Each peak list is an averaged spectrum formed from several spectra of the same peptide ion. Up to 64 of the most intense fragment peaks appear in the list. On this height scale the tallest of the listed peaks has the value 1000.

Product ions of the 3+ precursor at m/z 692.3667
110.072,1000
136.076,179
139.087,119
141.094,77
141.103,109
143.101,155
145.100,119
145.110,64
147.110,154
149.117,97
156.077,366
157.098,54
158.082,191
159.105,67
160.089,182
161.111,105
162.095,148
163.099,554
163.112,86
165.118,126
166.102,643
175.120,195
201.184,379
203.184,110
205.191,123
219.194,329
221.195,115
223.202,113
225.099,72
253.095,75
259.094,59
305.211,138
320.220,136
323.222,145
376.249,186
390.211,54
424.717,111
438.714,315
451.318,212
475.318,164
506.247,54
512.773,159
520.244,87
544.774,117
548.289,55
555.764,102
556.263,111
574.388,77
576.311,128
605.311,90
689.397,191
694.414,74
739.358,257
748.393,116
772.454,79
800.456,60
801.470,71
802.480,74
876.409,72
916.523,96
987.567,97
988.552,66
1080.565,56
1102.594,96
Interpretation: [iTRAQ8plex]-AVVM[Oxidation]DHDANIISVSQR, 99%
PTMs: an iTRAQ 8-plex tag on the N-terminus and oxidation on M4 | Chemical formula: C80[13C]7H147N26[15N]O29S | Calculated monoisotopic mass: 2074.0784 Da | Matched intensity: 27% | Cleavages seen: 11 of 15 | Source protein: Glycerol kinase (glpK, P0A6F3) | Protein positions: 19-34 | Order not shown by the fragments: M4-H6, S12-V13, S14-Q15
Explained peaks: 110.072 = imm H; 175.120 = y1; 689.397 = y6; 376.249 = b1; 475.318 = b2; 305.211 = whole tag; 576.311 = y5; 544.774 = b7++; 987.567 = y9; 916.523 = y8; 1102.594 = y10; 772.454 = b5-CH4SO; 574.388 = b3; 802.480 = y7; 390.211 = y3

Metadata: Organism of origin: Escherichia coli. Which fragmentation method? HCD.